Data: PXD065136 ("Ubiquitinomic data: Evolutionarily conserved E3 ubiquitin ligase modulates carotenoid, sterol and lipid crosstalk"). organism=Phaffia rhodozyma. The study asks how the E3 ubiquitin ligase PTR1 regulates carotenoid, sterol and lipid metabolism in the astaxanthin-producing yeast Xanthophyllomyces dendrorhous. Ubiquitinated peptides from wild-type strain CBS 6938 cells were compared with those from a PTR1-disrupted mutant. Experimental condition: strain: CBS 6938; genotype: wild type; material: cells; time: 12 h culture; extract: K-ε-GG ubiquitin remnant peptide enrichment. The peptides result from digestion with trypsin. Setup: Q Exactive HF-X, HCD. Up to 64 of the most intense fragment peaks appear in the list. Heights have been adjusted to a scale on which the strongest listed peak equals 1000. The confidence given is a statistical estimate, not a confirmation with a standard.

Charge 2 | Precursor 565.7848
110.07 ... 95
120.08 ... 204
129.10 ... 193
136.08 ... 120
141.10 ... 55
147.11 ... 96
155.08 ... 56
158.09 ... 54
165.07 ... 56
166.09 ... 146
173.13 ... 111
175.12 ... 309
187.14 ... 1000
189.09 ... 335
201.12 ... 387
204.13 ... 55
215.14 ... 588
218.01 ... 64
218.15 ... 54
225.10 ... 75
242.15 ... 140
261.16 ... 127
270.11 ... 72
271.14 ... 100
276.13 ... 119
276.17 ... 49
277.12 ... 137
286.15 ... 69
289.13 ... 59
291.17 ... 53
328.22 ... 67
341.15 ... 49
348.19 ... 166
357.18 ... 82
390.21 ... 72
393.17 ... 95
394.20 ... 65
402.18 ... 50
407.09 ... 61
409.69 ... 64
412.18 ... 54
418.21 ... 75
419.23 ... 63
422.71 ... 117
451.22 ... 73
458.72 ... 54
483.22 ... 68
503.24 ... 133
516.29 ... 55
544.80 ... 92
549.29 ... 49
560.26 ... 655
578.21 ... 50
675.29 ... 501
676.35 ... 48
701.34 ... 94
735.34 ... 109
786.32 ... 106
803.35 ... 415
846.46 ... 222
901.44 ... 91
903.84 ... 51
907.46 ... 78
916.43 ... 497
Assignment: TIIQDGPAC[+57.0215]R
Confidence in the match: very strong, 99%
Chemical formula: C46H79N15O16S
Monoisotopic mass: 1129.5550 Da
Error: +0.0 ppm
Intensity explained: 52%
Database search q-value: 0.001
Source protein: COPII vesicle protein (A0A0F7SFH4)
Measured neutral mass: 1129.555 Da
Order not shown by the fragments: T1-I2, P7-C9
Peak identities: 155.08 int. GP | 158.09 y1-NH3 | 175.12 y1 | 187.14 a2 | 215.14 b2 | 242.15 int. IQ | 270.11 int. DGP | 328.22 b3 | 341.15 int. DGPA | 357.18 int. IQD | 393.17 y7-H2O(2+) | 402.18 y7(2+) | 458.72 y8(2+) | 503.24 y4 | 560.26 y5 | 675.29 y6 | 786.32 y7-NH3 | 803.35 y7 | 916.43 y8